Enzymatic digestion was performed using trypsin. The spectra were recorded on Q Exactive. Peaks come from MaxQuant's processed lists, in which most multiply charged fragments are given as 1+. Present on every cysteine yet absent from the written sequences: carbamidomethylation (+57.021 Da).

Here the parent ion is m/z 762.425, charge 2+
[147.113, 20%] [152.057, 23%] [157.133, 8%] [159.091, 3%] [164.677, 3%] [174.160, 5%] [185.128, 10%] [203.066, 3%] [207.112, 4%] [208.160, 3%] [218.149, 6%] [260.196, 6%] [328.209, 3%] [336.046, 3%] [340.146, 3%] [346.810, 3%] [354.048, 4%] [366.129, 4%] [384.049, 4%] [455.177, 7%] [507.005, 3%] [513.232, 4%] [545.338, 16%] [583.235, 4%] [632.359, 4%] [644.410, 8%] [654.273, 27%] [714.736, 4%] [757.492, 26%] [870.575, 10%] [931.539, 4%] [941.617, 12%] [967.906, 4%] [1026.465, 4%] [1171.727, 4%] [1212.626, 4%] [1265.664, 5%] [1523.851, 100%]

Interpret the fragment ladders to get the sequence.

The neutral mass calculated from the precursor m/z 762.425 and charge 2+ is 1522.835 Da.

From the C-terminus, the y series, with water plus one proton (19.018) as its origin:
y1 147.113: +128.095 = K
y2 260.196: +113.083 = L/I
y4 545.338: +285.142 = a gap that fits E + R, or V + W (order open)
y5 644.410: +99.072 = V
y6 757.492: +113.082 = L/I
y7 870.575: +113.083 = L/I
y8 941.617: +71.042 = A
Subtract the last y ion from the whole peptide (MH+): 582.23 = a gap, left open

From the N-terminus, the b series, with one proton (1.007) as its origin:
b 340.146: +339.139 = a gap, left open
b 455.177: +115.031 = D
b 583.235: +128.058 = Q
b 654.273: +71.038 = A

Combined: <gap 339.139>DQALLV<gap 285.142>LK. These steps give only the mass of each gap. Any L could be I.

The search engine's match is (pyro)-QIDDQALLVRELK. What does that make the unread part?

(pyro)-QID weighs 339.143, for the gap of 339.139.
RE weighs 285.144, for the gap of 285.142.
Calculated mass 1522.836 Da; observed 1522.835 Da.

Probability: 99%
Ions assigned: 147.11 (y1), 207.11 (b2-H2O), 260.20 (y2), 340.15 (b3), 455.18 (b4), 545.34 (y4), 583.24 (b5), 644.41 (y5), 654.27 (b6), 757.49 (y6), 870.58 (y7), 941.62 (y8)